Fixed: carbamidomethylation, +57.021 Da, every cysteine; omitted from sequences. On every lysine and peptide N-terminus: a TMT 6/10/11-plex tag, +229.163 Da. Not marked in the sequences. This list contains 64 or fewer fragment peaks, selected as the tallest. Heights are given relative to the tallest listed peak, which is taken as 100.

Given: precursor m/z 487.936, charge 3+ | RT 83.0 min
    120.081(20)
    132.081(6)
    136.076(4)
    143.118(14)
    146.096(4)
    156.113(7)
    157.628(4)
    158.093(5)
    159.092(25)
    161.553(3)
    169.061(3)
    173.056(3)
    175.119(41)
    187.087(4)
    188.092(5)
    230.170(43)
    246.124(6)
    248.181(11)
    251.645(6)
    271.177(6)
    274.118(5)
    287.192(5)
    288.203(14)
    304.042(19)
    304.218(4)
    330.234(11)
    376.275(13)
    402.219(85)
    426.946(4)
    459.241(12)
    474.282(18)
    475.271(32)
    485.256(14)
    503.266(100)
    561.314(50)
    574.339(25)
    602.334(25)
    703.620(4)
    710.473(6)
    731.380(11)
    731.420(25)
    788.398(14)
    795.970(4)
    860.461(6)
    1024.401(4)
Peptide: GDTVEGLSWLR (99%)
Chemical formula: C62[13C]4H105N16[15N]O20 | Bonds covered: 10 of 10 | Organism: Mus musculus | Neutral mass: 1460.786 Da | Order not shown by the fragments: none
Marked peaks: 158.093: y1-NH3 | 159.092: imm. W | 175.119: y1 | 230.170: intact tag | 246.124: internal-SW-CO | 271.177: y2-NH3 | 274.118: internal-SW | 287.192: b1 | 288.203: y2 | 402.219: b2 | 474.282: y3 | 475.271: a3 | 485.256: b3-H2O | 503.266: b3 | 561.314: y4 | 574.339: a4 | 602.334: b4 | 731.380: b5 | 731.420: y6 | 788.398: b6 | 860.461: y7

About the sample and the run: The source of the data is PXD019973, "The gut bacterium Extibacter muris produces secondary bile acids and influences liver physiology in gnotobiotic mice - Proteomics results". The analysed material came from Mus musculus. Recorded for this sample: material: liver. Digestion enzyme: trypsin. Mass spectrometer: Q Exactive HF.